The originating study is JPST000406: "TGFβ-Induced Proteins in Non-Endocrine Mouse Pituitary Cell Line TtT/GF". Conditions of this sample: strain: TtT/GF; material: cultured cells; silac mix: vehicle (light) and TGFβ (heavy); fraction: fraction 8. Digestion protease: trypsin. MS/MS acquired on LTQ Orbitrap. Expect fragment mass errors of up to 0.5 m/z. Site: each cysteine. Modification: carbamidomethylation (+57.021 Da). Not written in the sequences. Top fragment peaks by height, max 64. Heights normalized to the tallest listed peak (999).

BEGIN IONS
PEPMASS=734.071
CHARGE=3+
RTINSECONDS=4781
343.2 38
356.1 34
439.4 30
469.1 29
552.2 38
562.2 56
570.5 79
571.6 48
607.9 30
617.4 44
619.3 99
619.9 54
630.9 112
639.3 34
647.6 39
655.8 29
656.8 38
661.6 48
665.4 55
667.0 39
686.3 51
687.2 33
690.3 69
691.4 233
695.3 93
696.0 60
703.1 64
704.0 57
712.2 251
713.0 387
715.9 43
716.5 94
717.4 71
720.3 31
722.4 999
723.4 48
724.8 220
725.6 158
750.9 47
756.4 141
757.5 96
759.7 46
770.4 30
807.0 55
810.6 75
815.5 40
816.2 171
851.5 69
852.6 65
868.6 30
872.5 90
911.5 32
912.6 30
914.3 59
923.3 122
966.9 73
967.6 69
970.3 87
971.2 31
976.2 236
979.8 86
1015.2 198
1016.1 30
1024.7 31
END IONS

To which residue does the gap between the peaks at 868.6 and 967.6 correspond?
A gap of 99.0 fits valine (V), residue mass 99.1.

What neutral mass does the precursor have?
2199.191 Da, obtained as 3 × (m/z − 1.00728).

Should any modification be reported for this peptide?
Yes: a heavy SILAC label on K20.

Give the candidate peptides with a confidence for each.
EILTLLQGVHQGTGFQDIPK(+6)
Chance of being right: 0.99
Other possibilities: -

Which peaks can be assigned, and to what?
810.6 y7, 911.5 y8, 667.0 y12++, 816.2 y15++, 872.5 y16++, 923.3 y17++, 979.8 y18++, 691.4 y19+++, 570.5 b5, 868.6 b8, 967.6 b9, 724.8 b14++, 976.2 b18++, 1024.7 b19++

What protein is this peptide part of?
Translin (Tsn, Q62348), residues 37 to 56.

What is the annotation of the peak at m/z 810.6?
m/z 810.6 is assigned as y7, that is, the last 7 residues (GFQDIPK), charge 1+.

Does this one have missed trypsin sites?
Missed cleavages: none.